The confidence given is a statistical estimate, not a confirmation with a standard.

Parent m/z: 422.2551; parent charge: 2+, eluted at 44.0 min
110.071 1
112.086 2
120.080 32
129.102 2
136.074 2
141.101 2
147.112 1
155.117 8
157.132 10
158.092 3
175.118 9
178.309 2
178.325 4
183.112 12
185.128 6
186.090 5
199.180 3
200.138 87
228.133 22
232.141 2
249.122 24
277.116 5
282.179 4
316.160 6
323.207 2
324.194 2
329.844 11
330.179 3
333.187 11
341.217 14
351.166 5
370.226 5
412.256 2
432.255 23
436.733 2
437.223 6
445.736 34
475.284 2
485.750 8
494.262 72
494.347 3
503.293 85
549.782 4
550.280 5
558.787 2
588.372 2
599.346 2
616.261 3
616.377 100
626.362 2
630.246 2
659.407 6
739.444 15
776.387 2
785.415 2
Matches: {"NLLAVTGR": "secure"}
Modified residues: none
Monoisotopic mass: 842.4974 Da
Precursor mass error: -2.1 ppm
Backbone bonds with an ion: 6 of 7
Neutral mass: 842.496 Da
Peptide ends: one end was not made by the enzyme
Order not shown by the fragments: N1-L2
Labelled peaks:
112.086  Imm-R-NH3
157.132  internal-LA-CO
158.092  y1-NH3
175.118  y1
185.128  internal-LA
200.138  a2
228.133  b2
232.141  y2
316.160  y3-NH3
323.207  b3-H2O
324.194  b3-NH3
333.187  y3
341.217  b3
412.256  b4
432.255  y4
503.293  y5
599.346  y6-NH3
616.377  y6

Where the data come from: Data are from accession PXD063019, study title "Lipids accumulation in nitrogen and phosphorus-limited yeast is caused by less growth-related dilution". Species in the dataset: Yarrowia lipolytica and Rhodotorula toruloides. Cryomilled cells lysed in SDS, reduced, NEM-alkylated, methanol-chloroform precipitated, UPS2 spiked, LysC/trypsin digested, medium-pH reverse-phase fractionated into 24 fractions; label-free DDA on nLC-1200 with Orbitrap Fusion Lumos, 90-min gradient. The proteins were cleaved with trypsin. Ions fragmented via HCD.